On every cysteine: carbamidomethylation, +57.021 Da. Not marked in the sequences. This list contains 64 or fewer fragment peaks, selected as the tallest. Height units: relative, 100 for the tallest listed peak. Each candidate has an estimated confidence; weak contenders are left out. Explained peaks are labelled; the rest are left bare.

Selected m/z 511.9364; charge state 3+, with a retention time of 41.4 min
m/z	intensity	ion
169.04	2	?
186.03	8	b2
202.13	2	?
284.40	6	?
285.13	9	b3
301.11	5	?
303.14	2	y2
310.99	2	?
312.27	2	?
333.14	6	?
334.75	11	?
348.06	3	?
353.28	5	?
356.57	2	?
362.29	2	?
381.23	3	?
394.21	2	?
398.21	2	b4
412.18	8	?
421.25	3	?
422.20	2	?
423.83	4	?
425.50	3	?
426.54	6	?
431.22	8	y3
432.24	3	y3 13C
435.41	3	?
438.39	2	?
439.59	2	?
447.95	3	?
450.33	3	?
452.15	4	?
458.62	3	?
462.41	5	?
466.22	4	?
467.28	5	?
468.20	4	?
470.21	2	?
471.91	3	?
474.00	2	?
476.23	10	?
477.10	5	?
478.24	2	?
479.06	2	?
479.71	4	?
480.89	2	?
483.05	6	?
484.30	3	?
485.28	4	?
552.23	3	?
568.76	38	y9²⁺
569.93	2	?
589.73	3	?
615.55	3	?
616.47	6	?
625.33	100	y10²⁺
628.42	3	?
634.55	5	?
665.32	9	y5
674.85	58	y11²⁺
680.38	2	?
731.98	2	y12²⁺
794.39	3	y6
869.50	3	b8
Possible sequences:
#1 ANVLN[+0.9840]KVEYAQQR	fairly high
Modified residues: deamidation on N5 | Calculated mass: 1532.7947 Da | Mass error: -4.8 ppm | Matched intensity: 56% | Backbone bonds with an ion: 8 of 12 | Species: Mus musculus

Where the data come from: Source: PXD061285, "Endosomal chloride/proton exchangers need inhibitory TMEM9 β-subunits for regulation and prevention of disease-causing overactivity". Sample origin: Mus musculus. Proteins were subjected to digestion with trypsin. Instrument: LTQ Orbitrap Elite; fragmentation: CID. The fragment scans are low resolution (about ±0.5 m/z).